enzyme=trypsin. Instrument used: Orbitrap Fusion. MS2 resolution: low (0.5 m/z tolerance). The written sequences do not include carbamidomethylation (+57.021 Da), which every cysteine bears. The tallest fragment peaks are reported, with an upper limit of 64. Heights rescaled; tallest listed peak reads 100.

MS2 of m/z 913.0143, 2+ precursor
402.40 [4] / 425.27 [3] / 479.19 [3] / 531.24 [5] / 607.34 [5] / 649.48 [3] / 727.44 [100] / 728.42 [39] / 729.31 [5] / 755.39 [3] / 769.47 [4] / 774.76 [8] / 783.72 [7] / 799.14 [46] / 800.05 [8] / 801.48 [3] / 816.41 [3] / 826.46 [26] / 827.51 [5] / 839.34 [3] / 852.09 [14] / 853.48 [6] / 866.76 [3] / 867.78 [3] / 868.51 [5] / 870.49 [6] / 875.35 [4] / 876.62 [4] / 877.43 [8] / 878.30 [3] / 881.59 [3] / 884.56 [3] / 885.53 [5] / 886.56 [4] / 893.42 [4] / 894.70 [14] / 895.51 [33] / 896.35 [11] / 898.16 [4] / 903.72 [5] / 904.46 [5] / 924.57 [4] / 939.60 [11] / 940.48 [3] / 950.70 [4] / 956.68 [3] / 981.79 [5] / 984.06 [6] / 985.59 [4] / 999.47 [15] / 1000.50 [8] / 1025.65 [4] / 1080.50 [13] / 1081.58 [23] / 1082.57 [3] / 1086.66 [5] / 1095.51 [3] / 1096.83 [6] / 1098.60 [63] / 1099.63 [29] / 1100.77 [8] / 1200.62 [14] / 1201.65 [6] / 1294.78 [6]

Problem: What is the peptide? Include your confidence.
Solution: DLPVSINFLVPVELNR [almost certain]

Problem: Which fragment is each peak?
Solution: y6 (727.44), b10 (1098.60), y14++ (799.14), y6 isotope (728.42), b10 isotope (1099.63), y7 (826.46), b10-NH3 (1081.58), b9 (999.47), y10 (1200.62), b10-H2O (1080.50), y8 (939.60), b9 isotope (1000.50), y10 isotope (1201.65), b12 (1294.78), y9 (1086.66), y4 (531.24), b8-H2O (868.51), b6-H2O (607.34), y7 isotope (827.51), b10-NH3 isotope (1082.57), b4 (425.27), y8 isotope (940.48)

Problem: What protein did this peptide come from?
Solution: Integrin subunit alpha X (ITGAX, A0A9L0RAV4), residues 1030 to 1045.

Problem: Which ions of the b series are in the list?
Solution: b4, b9, b10 and b12.

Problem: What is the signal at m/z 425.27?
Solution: The ion b4 gives the peak at m/z 425.27; it corresponds to the first 4 residues (DLPV), charge 1+.

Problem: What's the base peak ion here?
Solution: The ion y6 accounts for m/z 727.44: the last 6 residues (PVELNR), charge 1+.